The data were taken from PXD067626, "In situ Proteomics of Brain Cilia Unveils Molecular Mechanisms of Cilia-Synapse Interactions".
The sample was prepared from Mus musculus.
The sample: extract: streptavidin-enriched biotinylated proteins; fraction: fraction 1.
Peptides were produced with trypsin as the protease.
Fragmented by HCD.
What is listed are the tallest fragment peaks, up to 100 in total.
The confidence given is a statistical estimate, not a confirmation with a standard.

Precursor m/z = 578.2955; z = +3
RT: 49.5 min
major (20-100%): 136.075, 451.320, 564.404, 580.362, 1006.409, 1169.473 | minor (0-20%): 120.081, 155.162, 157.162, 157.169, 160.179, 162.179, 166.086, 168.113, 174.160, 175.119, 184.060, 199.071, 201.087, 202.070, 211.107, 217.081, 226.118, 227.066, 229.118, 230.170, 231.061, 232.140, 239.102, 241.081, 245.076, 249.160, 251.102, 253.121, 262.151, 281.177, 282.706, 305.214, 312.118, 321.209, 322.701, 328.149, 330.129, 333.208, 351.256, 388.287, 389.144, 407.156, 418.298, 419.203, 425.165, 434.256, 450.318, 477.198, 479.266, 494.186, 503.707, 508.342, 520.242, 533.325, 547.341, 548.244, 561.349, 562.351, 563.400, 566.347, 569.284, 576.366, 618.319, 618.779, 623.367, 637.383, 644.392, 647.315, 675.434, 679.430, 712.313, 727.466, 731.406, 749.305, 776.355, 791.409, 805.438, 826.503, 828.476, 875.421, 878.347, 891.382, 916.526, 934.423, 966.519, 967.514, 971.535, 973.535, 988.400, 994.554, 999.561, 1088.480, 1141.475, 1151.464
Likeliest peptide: FRDEVEDDYIK[TMTpro]
Assignment confidence: confident, 99%
Formula: C71[13C]7H118N16[15N]2O26
Calculated mass: 1731.8640 Da
Precursor error: +0.4 ppm
Cleavages seen: 8 of 10
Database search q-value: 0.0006
Organism: Mus musculus
Measured neutral mass: 1731.865 Da
Residues whose order the peaks leave open: F1-D3
Fragment annotation:
451.320  y1
1006.409  b8
136.075  immonium Y
1169.473  b9
564.404  y2
647.315  b5
891.382  b7
776.355  b6
305.214  tag ion
120.081  immonium F
1141.475  a9
548.244  b4
229.118  internal EV
245.076  internal DE
282.706  y2(2+)
727.466  y3
231.061  internal DD
503.707  b8(2+)
217.081  internal DE-CO
419.203  b3
988.400  b8-H2O
227.066  internal DE-H2O
1151.464  b9-H2O
211.107  internal EV-H2O
479.266  y5(2+)